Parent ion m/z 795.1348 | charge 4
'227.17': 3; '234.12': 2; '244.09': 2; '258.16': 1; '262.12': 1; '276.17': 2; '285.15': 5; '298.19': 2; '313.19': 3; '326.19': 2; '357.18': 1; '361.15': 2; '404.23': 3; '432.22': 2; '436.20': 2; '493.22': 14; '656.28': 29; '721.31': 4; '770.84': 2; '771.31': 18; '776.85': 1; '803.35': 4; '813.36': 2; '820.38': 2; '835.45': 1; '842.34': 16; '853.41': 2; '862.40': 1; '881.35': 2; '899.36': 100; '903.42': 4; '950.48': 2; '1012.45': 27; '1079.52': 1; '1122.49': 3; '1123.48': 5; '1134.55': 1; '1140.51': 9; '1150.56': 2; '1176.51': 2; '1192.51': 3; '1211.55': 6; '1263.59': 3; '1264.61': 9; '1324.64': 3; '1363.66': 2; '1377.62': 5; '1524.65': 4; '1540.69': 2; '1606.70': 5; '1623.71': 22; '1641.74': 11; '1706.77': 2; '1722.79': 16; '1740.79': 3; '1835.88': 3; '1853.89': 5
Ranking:
#1 VANFSSDVKDAENYTVLLAQIGADYGC[Carbamidomethyl]TR - near certain, 99%
Mods: carbamidomethylation on C27 | Explained intensity: 85% | Backbone bonds with an ion: 20 of 28 | Protein: Fimbrin (SMACR_06170, A0A8S8ZRL9) | Location: 311-339 | Observed mass: 3176.510 Da | Residues the ladder does not order: V1-N3, S5-D7, K9-A11, V16-L17, T28-R29
Peak assignments:
| m/z | ion |
|---|---|
| 234.12 | int NF-CO |
| 244.09 | int EN |
| 262.12 | int NF |
| 276.17 | y2 |
| 285.15 | b3 |
| 313.19 | int LAQ |
| 357.18 | int IGAD |
| 404.23 | a4 |
| 432.22 | b4 |
| 436.20 | y3 |
| 493.22 | y4 |
| 656.28 | y5 |
| 721.31 | b7 |
| 770.84 | b14++ |
| 771.31 | y6 |
| 803.35 | b8-NH3 |
| 820.38 | b8 |
| 842.34 | y7 |
| 862.40 | b16-NH3++ |
| 881.35 | y8-H2O |
| 899.36 | y8 |
| 1012.45 | y9 |
| 1123.48 | y10-NH3 |
| 1134.55 | b11 |
| 1140.51 | y10 |
| 1211.55 | y11 |
| 1263.59 | b12 |
| 1324.64 | y12 |
| 1377.62 | b13 |
| 1540.69 | b14 |
| 1623.71 | b15-H2O |
| 1641.74 | b15 |
| 1722.79 | b16-H2O |
| 1835.88 | b17-H2O |
| 1853.89 | b17 |

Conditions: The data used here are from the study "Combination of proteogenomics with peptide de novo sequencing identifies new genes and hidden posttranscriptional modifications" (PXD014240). The sample material stems from Sordaria macrospora. Recorded for this sample: strain: R19027 (wild type); genotype: wild type; genome: PRJNA391581; material: mycelium; time: 7 days; medium: BMM liquid medium; method: trypsin digestion, pH 8. The proteins had been digested by trypsin.